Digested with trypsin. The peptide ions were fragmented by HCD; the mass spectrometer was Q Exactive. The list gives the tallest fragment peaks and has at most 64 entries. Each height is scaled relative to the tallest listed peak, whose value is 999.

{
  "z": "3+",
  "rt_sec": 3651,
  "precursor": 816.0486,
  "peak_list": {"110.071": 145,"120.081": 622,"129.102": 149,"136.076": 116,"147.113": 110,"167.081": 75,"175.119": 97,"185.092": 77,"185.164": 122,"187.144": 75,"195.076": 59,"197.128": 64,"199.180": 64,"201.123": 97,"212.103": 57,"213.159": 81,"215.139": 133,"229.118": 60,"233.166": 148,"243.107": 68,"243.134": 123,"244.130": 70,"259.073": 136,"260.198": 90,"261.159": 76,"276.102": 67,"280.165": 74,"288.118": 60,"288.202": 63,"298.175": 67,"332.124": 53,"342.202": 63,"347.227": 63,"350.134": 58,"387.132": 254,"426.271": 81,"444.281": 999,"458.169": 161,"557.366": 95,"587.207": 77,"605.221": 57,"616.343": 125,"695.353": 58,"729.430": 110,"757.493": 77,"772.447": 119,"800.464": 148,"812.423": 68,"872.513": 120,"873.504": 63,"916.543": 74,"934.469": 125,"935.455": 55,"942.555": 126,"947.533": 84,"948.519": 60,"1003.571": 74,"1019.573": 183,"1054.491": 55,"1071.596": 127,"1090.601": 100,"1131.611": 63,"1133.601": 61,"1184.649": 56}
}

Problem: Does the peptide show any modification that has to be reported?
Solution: Yes. To be listed: oxidation on M2 and carbamidomethylation on C6.

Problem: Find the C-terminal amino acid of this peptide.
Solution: Lysine (K)

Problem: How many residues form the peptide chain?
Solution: Peptide length = 21 residues.

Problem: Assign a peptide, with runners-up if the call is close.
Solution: EM(+15.99)QAEC(+57.02)TFTNQAFDSLIPSLK - secure, 99%

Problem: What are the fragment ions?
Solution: 120.081 [Imm-F], 129.102 [y1-H2O], 147.113 [y1], 167.081 [int PS-H2O], 185.092 [int PS], 201.123 [int SL], 243.107 [int NQ], 259.073 [b2-H2O], 260.198 [y2], 276.102 [int M(+15.99)Q], 280.165 [int IPS-H2O], 298.175 [int IPS], 332.124 [int FDS-H2O], 347.227 [y3], 350.134 [int FDS], 387.132 [b3-H2O], 426.271 [y4-H2O], 444.281 [y4], 458.169 [b4-H2O], 557.366 [y5], 587.207 [b5-H2O], 605.221 [b5], 757.493 [y7], 872.513 [y8], 1019.573 [y9], 1090.601 [y10]

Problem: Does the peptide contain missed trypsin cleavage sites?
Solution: The peptide contains none.

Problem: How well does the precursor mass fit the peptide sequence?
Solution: The error is +1.9 ppm, given a calculated m/z of 816.0470.

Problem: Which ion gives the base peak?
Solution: m/z 444.281, ion y4, the last 4 residues (PSLK), charge 1+.